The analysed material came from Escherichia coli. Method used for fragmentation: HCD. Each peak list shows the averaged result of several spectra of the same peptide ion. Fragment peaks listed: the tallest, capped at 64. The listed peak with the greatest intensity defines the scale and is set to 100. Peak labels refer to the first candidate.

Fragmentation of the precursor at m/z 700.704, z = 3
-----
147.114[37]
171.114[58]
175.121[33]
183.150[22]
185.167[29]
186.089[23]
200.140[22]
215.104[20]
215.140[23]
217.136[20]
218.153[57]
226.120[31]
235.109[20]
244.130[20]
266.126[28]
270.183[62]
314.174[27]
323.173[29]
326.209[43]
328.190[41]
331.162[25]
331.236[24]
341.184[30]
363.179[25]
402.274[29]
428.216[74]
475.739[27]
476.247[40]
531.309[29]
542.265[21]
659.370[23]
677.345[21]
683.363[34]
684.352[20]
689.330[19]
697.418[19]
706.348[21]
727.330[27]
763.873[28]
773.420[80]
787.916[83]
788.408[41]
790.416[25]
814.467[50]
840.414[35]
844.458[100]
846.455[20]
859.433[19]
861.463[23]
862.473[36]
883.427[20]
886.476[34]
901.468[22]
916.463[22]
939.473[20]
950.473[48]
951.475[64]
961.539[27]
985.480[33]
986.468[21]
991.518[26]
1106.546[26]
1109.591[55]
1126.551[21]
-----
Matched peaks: 147.114 -> y1 +K | 218.153 -> y2 +A | 331.236 -> y3 +I | 402.274 -> y4 +A | 531.309 -> y5 +E | 659.370 -> y6 +Q | 773.420 -> y7 +N | 844.458 -> y8 +A | 991.518 -> y9 +F | 1106.546 -> y10 +D | 859.433 -> y16²⁺ | 171.114 -> b2 +GL | 270.183 -> b3 +V | 697.418 -> b7 | 1109.591 -> b11 | 200.140 -> y2-H2O | 226.120 -> internal-GPA | 314.174 -> internal-EAI
Match: GLVLKEGPAEDFANQEAIAK, very strong
Modified residues: none; Elemental formula: C93H150N24O31; Monoisotopic mass: 2099.0899 Da; Protein match: Chaperone protein HtpG (htpG, P0A6Z3); Position in protein: 379-398; Order not shown by the fragments: G1-L2, K5-G7, P8-E10